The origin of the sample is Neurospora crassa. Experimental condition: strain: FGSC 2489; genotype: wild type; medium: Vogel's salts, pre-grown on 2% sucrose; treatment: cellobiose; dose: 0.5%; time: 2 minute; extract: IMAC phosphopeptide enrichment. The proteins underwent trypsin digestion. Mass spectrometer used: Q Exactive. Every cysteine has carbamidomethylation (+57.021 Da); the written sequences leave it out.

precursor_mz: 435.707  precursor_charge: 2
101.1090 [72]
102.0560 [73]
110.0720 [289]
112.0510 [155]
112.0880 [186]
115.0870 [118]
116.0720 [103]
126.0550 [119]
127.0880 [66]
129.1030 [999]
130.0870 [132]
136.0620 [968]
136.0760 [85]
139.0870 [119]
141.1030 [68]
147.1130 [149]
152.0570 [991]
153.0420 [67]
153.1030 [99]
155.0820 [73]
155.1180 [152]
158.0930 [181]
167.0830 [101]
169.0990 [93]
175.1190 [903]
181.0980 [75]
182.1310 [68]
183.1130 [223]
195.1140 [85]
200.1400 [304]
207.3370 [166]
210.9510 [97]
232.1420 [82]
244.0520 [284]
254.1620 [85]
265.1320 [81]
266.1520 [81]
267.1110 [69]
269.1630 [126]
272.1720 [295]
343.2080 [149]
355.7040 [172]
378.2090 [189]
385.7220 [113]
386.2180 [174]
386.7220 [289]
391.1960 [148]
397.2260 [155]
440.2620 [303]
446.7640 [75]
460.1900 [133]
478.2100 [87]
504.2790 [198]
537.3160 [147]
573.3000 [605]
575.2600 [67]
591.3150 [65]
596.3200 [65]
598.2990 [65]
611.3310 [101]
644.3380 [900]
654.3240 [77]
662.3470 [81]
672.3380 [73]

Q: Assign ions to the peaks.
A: {"y1": 175.12, "y3": 391.20, "y4": 504.28, "b2": 200.14, "y1-NH3": 158.09, "y5-H3PO4": 573.30, "y6-H3PO4": 644.34, "b2-H2O": 182.13, "b2-NH3": 183.11, "b3-H3PO4": 269.16, "a1": 101.11, "precursor-H3PO4^2": 386.72, "Imm-E": 102.06, "Imm-R-NH3": 112.09}

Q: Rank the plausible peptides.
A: KAS(ph)ISER, probability 0.99

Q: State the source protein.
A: Dienelactone hydrolase domain-containing protein (NCU01420, Q1K6M0), residues 236 to 242.

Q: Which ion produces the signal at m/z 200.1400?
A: The signal at m/z 200.1400 is annotated b2: the first 2 residues (KA), charge 1+.